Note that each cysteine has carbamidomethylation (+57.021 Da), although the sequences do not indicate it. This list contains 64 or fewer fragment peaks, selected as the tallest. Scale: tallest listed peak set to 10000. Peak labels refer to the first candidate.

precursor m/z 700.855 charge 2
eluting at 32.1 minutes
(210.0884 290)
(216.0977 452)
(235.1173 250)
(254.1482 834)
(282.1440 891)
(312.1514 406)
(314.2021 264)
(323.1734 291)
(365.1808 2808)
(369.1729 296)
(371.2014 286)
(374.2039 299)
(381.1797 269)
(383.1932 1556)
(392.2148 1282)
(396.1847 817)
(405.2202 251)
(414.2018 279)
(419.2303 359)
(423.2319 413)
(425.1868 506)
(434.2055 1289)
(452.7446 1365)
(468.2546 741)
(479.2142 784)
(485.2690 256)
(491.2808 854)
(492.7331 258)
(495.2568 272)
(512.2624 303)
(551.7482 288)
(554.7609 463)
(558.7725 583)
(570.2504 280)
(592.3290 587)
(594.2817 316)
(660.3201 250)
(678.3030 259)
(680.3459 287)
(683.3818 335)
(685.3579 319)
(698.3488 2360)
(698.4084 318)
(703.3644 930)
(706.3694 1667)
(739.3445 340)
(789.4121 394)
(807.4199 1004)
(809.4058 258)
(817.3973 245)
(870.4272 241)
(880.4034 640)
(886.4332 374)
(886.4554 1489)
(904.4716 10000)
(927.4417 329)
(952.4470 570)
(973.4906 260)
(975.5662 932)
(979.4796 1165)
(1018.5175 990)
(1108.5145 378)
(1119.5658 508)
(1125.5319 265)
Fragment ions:
392.21  y4
491.28  y5
592.33  y6
706.37  y7
807.42  y8
904.47  y9
452.74  y9(2+)
1018.52  y10
1119.57  y11
282.14  b3
383.19  b4
594.28  b6
374.20  y4-H2O
789.41  y8-H2O
886.46  y9-H2O
365.18  b4-H2O
678.30  b7-NH3
254.15  a3
216.10  int TN
Top candidate: (pyro)-QAVTNPTNTVSGTK (confidence 99%)
Backbone bonds with an ion: 8 of 13; Observed mass: 1399.695 Da; Residues whose order the peaks leave open: Q1-V3, S11-K14

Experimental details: The sample is from Arabidopsis thaliana. Sample details: extract: IgG bead affinity purification, in-gel tryptic digest. Protease: trypsin. The instrument was maXis.